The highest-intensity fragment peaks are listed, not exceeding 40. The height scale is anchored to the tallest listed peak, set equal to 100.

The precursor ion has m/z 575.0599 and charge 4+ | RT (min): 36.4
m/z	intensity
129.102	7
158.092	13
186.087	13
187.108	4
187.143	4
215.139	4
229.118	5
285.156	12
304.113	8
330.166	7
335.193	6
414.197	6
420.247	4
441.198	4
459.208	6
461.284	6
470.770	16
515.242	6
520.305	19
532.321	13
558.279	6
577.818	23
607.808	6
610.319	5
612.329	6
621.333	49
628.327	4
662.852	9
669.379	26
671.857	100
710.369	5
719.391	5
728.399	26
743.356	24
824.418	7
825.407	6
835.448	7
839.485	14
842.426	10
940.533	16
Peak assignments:
129.10,y1-H2O
158.09,a2
186.09,b2
187.14,TL-CO internal
215.14,TL internal
229.12,VE internal
285.16,b3
304.11,TSD internal
330.17,VET internal
335.19,y6++
414.20,b4
420.25,y8++
459.21,ETLD internal
461.28,y4
470.77,y9++
515.24,b5
520.31,y10++
532.32,y5
577.82,y11++
610.32,b6-H2O
612.33,y12-H2O++
621.33,y12++
628.33,b6
662.85,y13-H2O++
669.38,y6
671.86,y13++
719.39,y14-H2O++
728.40,y14++
743.36,b7
824.42,b8-H2O
835.45,y16++
839.49,y8
842.43,b8
940.53,y9
Assignment: NAVETLDVITSDVTGIHATGRK, probability 99%
PTMs: none; Chemical formula: C97H165N29O35; Intensity explained: 94%; Bond coverage: 16 of 21; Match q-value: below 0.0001; Protein: Uncharacterized protein (Amuc_0513, B2UNY1); Residues the ladder does not order: N1-A2, G15-I16, T19-K22

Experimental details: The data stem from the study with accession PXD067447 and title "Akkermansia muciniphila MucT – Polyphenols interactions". The sample was prepared from Akkermansia muciniphila ATCC BAA-835. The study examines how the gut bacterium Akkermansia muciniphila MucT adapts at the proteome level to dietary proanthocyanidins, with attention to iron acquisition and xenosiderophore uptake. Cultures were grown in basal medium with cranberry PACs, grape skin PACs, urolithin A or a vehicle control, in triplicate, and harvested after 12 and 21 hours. Experimental condition: strain: MucT (ATCC BAA-835); material: cells; medium: basal medium; treatment: vehicle control; time: 21 h. For digestion, trypsin was used. The measurements used Orbitrap Exploris 480 as the mass spectrometer and HCD for fragmentation.